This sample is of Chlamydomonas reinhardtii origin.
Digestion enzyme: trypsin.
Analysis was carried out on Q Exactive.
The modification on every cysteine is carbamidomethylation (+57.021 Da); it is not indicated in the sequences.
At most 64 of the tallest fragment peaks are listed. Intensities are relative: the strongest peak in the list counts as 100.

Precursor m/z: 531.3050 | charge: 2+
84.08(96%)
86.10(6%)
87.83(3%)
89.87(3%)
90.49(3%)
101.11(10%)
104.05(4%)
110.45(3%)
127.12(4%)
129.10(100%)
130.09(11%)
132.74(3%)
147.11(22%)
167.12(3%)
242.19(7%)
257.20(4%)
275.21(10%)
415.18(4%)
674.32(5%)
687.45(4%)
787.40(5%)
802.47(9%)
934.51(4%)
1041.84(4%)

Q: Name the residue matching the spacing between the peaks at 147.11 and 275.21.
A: Observed difference: 128.10. Matching residue: lysine (K). Residue mass: 128.09.

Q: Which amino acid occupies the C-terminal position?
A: Lysine [K].

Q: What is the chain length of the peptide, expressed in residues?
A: A total of 9 residues.

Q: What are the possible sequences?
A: KMDAEVLKK, 0.99

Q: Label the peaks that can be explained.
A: 129.10 y1-H2O, 84.08 K-NH3 immonium, 147.11 y1, 130.09 y1-NH3, 275.21 y2, 101.11 a1, 802.47 y7, 86.10 L/I immonium, 674.32 b6, 787.40 b7, 104.05 M immonium, 415.18 DAEV internal, 257.20 y2-H2O

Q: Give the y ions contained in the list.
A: y1, y2 and y7.